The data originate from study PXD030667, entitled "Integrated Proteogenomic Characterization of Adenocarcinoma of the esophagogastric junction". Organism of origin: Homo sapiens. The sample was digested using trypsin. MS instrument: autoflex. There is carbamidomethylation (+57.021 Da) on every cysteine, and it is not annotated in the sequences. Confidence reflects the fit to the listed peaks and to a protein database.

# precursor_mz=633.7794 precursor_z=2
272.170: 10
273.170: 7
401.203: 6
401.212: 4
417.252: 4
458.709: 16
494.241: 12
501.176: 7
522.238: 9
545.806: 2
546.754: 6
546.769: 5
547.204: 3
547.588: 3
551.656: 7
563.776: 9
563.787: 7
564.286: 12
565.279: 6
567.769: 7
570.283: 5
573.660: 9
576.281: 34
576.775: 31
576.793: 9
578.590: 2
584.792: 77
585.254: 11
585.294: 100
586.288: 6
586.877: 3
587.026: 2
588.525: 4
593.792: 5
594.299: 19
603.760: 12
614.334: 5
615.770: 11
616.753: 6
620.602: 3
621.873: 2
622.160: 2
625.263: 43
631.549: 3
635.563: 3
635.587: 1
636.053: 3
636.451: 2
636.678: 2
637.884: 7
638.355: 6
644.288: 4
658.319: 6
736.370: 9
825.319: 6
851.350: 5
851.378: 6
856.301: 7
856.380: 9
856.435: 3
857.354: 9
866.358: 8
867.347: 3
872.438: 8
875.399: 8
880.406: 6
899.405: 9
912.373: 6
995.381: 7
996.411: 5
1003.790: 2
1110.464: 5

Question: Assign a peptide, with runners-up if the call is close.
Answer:
1. RRES(+79.97)QEEPR, probability 0.99

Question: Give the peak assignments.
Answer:
272.170	y2 +PR
401.212	y3 +E
658.319	y5 +QE
825.319	y6 +S(+79.97)
1110.464	y8 +RE
866.358	b6
856.380	y7-H3PO4
584.792	prec-H3PO4++
625.263	prec-NH3++
585.294	prec-H3PO4++ isotope

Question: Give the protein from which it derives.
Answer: Epidermal growth factor receptor kinase substrate 8-like protein 2 (EPS8L2, Q9H6S3), residues 237 to 245.

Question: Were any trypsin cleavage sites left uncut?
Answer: Yes; the enzyme missed 2, after R1 and R2.

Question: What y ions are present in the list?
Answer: y2, y3, y5, y6 and y8.

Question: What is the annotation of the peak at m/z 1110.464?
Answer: Identity of m/z 1110.464: y8 - the last 8 residues (RESQEEPR), charge 1+.